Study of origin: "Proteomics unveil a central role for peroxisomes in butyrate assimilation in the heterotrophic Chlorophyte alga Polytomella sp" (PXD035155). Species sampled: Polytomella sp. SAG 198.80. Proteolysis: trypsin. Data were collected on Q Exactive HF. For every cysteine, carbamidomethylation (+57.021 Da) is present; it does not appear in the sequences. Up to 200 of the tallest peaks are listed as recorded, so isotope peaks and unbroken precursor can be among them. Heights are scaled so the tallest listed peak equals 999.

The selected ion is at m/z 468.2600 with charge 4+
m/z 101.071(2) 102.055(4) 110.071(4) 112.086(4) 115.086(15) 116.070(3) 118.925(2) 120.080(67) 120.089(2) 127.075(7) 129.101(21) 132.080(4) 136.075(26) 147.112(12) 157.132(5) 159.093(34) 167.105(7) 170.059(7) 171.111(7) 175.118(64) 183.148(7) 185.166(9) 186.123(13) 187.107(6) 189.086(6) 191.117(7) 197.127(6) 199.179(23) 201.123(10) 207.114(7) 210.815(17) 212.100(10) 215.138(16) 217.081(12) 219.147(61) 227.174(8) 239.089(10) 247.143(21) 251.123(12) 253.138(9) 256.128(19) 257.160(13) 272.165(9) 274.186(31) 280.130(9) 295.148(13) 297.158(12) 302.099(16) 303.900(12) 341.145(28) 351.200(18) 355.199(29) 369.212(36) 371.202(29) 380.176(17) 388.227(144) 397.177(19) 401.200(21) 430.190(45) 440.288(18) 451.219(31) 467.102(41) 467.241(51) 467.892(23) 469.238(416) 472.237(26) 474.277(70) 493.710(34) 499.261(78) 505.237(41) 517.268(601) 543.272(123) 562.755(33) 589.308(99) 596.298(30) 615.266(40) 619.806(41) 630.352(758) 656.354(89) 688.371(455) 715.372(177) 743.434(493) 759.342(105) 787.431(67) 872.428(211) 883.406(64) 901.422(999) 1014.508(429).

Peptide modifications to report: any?
None.

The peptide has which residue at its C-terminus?
It is arginine (R).

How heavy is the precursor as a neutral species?
The calculation (m/z − 1.00728) × 4 returns 1869.011 Da.

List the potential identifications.
AASELKDGEILLLENVR
Estimated probability: 0.99

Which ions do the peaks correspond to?
- E immonium, 102.055
- R-NH3 immonium, 112.086
- a2, 115.086
- y1, 175.118
- int SE-CO, 189.086
- int IL-CO, 199.179
- b3-H2O, 212.100
- int SE, 217.081
- int IL, 227.174
- y2-NH3, 257.160
- y2, 274.186
- b4-H2O, 341.145
- y3-NH3, 371.202
- y3, 388.227
- int ASEL, 401.200
- int KDGE, 430.190
- b9^2, 451.219
- b5, 472.237
- y4-H2O, 499.261
- y4, 517.268
- y5, 630.352
- y6, 743.434
- b9-H2O, 883.406
- b9, 901.422
- b10, 1014.508

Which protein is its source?
Phosphoglycerate kinase (A6XGS2, Polytomella parva), residues 142 to 158.